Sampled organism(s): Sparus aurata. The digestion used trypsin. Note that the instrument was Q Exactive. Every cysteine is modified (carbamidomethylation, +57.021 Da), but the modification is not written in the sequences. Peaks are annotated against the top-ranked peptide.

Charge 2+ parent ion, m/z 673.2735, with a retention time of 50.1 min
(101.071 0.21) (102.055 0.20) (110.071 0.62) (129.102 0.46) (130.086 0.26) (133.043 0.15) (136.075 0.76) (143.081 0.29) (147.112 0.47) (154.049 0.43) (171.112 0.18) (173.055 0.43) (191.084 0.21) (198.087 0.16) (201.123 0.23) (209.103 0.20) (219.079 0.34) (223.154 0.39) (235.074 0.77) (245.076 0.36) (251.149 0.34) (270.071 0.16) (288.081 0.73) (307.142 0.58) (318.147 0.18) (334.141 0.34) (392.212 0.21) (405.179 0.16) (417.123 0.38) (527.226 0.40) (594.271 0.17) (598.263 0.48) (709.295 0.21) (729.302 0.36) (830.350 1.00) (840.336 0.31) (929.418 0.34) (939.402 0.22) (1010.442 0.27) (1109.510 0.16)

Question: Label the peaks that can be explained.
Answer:
147.112 → y1 +K
307.142 → y2 +C
527.226 → y4 +GY
598.263 → y5 +A
729.302 → y6 +M
830.350 → y7 +T
929.418 → y8 +V
173.055 → b2 +DG
288.081 → b3 +D
417.123 → b4 +E
129.102 → y1-18
130.086 → y1-17
270.071 → b3-18
201.123 → int. VT
245.076 → int. DE
102.055 → immonium E
133.043 → immonium C(cam)
136.075 → immonium Y

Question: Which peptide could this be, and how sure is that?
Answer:
- DGDEVTMAGYCK [99%]
Probable co-eluting peptide: SM[Oxidation]VAVMDSDSTGK (2+, m/z 672.29): b2 235.074, b3 334.141, y4 392.212, b4 405.179, y6 594.271, y7 709.295, y8 840.336, y9 939.402, y10 1010.442, y11 1109.510